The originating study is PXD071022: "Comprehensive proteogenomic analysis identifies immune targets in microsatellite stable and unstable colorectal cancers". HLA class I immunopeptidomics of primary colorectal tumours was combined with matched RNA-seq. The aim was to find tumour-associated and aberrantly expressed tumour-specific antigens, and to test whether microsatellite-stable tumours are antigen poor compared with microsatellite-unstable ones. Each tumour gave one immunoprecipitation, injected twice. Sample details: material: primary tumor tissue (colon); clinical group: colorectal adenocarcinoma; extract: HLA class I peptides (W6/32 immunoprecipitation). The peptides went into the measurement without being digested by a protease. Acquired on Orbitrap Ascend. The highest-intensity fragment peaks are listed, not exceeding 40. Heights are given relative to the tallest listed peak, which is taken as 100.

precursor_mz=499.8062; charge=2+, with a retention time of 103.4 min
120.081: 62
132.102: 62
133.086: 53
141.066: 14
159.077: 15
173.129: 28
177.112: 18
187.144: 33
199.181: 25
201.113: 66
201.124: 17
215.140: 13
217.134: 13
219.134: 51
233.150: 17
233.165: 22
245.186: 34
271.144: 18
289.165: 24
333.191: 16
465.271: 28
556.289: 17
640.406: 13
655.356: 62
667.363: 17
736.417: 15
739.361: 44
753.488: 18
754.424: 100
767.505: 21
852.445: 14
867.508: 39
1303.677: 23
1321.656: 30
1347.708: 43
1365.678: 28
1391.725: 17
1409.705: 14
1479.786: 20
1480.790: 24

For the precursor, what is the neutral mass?
997.598 Da, calculated as (m/z − 1.00728) × 2.

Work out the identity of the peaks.
132.102 y1, 245.186 y2, 215.140 b2, 556.289 b5, 655.356 b6, 754.424 b7, 867.508 b8, 736.417 b7-H2O, 187.144 a2, 120.081 immonium F

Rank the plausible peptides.
TIFHGVVLL (prob. 99%)

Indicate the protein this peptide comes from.
Phospholipid-transporting ATPase VB (ATP10B, O94823), residues 1251 to 1259.

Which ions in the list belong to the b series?
b2, b5, b6, b7 and b8.

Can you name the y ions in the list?
y1 and y2.

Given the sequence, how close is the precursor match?
Calculated m/z: 499.8053; error: +1.8 ppm.